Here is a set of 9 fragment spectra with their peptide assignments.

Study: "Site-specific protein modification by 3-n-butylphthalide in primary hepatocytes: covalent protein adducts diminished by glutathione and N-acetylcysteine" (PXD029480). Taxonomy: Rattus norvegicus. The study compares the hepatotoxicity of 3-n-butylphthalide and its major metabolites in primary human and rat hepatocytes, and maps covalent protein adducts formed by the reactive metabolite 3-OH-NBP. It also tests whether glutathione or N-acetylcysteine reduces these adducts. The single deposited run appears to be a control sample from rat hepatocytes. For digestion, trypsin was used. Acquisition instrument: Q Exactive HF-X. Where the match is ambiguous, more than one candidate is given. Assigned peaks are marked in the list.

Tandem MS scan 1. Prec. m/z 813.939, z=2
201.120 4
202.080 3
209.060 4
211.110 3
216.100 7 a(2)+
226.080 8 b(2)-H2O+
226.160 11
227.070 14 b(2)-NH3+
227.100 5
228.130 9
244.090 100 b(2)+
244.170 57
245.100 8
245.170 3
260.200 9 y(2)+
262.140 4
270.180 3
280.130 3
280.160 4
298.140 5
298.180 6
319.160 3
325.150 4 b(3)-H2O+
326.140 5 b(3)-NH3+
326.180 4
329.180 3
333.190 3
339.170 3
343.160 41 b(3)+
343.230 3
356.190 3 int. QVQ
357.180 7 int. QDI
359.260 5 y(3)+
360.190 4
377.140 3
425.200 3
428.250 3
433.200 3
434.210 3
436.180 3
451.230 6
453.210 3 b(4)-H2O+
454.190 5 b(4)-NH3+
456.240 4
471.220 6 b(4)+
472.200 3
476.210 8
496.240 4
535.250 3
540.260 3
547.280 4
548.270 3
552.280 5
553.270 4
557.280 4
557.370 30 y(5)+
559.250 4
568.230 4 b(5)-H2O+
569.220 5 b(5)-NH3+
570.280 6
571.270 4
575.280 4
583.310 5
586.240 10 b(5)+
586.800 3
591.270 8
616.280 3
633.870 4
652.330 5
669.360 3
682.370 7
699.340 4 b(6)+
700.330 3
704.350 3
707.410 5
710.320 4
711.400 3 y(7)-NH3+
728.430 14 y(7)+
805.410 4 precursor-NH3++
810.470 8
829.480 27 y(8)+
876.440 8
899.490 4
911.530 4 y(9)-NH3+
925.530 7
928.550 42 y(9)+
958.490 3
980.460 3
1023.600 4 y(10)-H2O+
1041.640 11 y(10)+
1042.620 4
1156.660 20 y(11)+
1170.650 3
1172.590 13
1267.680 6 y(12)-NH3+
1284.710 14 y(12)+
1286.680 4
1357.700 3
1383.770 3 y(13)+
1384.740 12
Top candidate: DQVQDIVTGNPTVIK (99%)
Modified residues: none
Matched intensity: 54%

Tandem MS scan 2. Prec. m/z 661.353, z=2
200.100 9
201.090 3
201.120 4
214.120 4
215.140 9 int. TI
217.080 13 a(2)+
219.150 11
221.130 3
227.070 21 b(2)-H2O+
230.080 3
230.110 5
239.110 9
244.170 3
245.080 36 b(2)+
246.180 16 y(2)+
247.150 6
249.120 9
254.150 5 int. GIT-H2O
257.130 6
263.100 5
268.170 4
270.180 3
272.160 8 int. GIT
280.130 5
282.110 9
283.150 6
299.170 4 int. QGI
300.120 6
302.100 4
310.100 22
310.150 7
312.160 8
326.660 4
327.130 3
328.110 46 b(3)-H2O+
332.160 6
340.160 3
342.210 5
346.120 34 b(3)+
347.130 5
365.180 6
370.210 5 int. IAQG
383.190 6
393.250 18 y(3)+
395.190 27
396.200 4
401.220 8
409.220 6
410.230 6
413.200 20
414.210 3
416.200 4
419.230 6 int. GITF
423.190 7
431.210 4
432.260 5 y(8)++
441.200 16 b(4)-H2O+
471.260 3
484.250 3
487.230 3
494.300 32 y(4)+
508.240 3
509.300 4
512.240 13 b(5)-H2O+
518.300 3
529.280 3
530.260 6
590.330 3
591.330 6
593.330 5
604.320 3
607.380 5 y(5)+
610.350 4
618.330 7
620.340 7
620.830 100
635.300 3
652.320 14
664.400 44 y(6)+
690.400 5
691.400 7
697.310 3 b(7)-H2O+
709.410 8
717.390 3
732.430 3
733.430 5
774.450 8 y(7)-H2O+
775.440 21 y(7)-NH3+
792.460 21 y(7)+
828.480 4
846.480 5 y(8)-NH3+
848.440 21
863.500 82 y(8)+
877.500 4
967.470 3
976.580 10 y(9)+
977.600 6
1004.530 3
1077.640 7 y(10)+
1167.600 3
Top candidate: EDTIAQGITFVK (99%)
Modified residues: none
Matched intensity: 48%

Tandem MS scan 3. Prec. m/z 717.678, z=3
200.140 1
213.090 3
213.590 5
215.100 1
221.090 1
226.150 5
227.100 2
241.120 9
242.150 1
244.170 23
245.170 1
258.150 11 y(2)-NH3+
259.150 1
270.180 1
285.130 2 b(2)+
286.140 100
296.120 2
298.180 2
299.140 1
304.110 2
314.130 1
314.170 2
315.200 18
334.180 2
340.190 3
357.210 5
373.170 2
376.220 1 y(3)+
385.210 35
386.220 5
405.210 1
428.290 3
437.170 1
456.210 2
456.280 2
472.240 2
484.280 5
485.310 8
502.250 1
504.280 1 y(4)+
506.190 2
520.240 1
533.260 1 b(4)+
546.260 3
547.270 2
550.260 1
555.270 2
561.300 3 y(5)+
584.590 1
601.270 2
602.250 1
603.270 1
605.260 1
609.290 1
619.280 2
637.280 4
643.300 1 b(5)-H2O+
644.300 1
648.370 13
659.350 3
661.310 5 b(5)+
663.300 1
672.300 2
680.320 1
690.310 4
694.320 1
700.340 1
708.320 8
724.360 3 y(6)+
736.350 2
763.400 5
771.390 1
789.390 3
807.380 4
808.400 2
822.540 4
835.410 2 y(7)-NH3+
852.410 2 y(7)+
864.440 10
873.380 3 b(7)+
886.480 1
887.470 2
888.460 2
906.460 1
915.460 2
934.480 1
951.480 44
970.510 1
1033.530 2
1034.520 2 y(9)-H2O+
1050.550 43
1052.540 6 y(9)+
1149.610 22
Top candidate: HFTFQPDPESLQYGQTQK (90%)
Modified residues: none
Matched intensity: 8%

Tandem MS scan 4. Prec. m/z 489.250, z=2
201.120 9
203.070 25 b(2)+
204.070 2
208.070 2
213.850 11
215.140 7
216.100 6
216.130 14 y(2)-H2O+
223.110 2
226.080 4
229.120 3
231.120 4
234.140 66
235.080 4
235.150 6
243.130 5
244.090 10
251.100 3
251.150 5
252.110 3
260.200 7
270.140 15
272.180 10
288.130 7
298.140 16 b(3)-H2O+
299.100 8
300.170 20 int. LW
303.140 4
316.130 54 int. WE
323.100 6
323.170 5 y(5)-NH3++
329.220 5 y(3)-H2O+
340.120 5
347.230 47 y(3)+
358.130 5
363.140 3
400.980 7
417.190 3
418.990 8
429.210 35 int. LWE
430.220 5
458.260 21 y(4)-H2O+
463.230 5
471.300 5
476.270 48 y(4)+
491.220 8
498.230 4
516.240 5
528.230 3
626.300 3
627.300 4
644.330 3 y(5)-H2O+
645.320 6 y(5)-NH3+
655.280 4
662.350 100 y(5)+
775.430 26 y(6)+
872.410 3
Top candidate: DSLWEISK (99%)
Modified residues: none
Matched intensity: 60%

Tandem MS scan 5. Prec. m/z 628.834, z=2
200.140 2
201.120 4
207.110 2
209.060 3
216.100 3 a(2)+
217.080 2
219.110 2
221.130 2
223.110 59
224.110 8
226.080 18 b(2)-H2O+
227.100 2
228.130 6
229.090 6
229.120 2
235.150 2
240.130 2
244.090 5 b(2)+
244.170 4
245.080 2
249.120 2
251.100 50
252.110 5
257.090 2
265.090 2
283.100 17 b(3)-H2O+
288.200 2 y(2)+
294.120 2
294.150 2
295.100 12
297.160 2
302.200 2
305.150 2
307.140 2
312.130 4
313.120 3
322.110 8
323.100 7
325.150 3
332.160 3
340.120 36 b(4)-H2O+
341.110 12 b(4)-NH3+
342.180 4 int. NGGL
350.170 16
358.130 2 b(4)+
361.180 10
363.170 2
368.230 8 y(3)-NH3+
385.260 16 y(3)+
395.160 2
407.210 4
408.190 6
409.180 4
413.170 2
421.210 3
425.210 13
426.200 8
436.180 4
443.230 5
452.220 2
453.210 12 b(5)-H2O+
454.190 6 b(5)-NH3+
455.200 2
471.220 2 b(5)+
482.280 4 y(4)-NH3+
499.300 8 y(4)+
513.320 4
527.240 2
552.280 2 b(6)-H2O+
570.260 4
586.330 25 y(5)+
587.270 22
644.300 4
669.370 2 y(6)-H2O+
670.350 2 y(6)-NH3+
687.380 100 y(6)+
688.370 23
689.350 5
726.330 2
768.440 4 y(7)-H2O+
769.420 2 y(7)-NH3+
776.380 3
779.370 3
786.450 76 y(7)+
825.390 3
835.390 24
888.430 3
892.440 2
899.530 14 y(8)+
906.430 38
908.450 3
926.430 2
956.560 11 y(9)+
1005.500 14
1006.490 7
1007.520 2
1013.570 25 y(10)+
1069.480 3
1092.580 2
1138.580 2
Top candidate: ENGGLVTSNPLR (99%)
Modified residues: none
Matched intensity: 46%

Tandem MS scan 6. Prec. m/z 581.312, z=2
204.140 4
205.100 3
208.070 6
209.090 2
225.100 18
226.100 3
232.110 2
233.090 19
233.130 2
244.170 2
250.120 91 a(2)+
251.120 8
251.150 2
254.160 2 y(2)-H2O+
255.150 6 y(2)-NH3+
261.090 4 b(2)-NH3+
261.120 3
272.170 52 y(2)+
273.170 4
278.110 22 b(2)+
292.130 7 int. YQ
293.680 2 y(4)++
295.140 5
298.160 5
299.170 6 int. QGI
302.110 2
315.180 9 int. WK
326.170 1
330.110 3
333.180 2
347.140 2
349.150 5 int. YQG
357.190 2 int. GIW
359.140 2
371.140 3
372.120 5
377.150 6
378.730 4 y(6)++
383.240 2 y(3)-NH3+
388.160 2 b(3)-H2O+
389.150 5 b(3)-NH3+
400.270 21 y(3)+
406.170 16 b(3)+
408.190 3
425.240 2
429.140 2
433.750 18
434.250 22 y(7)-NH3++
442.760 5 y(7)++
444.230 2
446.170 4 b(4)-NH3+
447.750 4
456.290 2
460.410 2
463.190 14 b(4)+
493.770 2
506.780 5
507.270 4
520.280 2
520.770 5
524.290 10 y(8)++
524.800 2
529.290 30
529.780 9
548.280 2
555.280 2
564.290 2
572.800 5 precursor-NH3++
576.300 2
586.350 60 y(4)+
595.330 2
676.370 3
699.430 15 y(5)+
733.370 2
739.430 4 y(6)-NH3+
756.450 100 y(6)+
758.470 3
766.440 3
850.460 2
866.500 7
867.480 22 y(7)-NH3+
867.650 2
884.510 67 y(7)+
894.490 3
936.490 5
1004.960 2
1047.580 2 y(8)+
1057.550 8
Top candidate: NYQGIWKPR (99%)
Modified residues: none
Matched intensity: 70%

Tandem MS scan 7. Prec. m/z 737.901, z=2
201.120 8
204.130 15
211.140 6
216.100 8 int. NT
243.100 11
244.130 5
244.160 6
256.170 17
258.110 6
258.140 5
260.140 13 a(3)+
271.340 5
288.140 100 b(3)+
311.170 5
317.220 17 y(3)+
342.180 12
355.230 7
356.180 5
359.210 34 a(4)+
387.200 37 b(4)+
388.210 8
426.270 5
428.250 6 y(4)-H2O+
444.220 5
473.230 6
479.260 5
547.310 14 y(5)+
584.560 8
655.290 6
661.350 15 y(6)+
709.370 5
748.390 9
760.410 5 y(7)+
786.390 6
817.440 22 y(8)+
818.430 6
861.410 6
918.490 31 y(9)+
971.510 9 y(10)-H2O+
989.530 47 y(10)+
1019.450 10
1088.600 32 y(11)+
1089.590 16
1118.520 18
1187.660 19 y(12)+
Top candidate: MGVVVATGVNTEIGK (99%)
Modified residues: none
Matched intensity: 64%

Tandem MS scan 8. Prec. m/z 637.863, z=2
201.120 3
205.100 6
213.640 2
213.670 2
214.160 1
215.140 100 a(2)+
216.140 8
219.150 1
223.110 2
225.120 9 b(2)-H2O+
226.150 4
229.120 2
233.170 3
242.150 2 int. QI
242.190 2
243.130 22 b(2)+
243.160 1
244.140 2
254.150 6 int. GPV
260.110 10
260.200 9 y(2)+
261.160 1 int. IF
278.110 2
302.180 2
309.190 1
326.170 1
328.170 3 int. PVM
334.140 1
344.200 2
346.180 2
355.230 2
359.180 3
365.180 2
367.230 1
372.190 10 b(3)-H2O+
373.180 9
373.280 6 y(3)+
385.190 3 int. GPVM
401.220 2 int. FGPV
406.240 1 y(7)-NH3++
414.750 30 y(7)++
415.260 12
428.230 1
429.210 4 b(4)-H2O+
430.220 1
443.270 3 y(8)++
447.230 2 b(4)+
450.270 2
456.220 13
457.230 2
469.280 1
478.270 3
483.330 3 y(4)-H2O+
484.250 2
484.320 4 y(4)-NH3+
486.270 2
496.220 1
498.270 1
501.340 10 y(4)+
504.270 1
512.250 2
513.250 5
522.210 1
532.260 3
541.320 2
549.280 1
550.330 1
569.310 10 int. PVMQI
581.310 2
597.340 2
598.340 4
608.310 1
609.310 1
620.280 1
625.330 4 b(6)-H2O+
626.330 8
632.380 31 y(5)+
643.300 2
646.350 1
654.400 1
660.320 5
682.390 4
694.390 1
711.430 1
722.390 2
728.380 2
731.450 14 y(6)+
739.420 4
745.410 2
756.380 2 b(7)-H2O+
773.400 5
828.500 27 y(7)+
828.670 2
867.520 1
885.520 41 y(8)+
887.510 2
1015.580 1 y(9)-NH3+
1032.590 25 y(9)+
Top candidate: EIFGPVMQILK (99%)
Modified residues: none
Matched intensity: 67%

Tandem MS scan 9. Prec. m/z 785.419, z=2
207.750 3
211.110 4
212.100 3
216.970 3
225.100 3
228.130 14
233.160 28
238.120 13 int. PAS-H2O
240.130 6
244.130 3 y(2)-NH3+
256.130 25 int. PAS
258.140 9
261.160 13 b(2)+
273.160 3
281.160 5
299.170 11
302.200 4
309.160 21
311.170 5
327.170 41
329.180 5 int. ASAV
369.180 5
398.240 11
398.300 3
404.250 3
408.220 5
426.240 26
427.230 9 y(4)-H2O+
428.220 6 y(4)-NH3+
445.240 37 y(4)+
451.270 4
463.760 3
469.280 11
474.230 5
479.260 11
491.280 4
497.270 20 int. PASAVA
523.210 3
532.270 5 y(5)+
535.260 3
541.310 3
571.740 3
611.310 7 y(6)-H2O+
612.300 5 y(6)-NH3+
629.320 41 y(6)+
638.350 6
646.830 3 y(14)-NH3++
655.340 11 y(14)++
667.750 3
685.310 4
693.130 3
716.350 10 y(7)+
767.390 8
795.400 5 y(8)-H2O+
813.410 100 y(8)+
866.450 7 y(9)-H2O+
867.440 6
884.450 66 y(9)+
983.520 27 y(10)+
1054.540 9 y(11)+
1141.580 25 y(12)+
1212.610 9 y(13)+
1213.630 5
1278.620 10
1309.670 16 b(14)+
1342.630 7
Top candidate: FLPASAVAPSPSPSNK (99%)
Modified residues: none
Matched intensity: 60%